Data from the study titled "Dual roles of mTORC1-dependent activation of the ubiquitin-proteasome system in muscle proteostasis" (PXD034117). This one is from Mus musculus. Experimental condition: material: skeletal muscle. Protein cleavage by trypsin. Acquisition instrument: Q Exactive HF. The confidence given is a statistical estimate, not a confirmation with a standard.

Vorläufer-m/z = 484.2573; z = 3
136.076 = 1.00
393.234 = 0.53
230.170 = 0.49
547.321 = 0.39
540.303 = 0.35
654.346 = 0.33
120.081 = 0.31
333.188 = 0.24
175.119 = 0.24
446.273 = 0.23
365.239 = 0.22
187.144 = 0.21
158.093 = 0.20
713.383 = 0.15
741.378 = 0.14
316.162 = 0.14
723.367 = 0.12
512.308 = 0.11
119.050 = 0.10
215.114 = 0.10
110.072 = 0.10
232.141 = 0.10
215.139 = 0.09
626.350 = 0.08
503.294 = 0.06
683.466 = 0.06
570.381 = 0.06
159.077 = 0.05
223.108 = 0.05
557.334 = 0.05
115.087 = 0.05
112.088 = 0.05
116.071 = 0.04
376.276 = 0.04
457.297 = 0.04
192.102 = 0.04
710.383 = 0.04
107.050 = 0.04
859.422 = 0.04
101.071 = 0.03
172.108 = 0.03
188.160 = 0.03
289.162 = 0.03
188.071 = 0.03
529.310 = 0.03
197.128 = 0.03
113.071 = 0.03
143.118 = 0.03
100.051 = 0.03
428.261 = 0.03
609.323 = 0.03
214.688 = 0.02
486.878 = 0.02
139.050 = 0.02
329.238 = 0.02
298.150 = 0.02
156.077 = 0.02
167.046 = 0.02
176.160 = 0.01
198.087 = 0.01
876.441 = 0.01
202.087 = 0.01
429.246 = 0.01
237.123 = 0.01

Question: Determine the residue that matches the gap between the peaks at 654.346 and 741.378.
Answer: The residue matching the gap of 87.032 is serine (S), residue mass 87.032.

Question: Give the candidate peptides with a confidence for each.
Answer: [TMT6plex]-YFNSYTLTGR
Posterior probability: 0.99

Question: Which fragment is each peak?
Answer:
y1: 175.119
y2: 232.141
y3: 333.188
y4: 446.273
y5: 547.321
y6: 710.383
b1: 393.234
b2: 540.303
b3: 654.346
b4: 741.378
y1-NH3: 158.093
y2-NH3: 215.114
y3-NH3: 316.162
y4-H2O: 428.261
y4-NH3: 429.246
y5-H2O: 529.310
b4-H2O: 723.367
a1: 365.239
a2: 512.308
a3: 626.350
a4: 713.383
int TG: 159.077
int TL-CO: 187.144
int TL-H2O: 197.128
int TL: 215.139
imm. R-NH3: 112.088
imm. F: 120.081
imm. Y: 136.076
intact tag: 230.170

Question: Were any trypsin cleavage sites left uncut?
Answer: No site was missed.

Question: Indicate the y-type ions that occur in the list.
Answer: y1, y2, y3, y4, y5 and y6.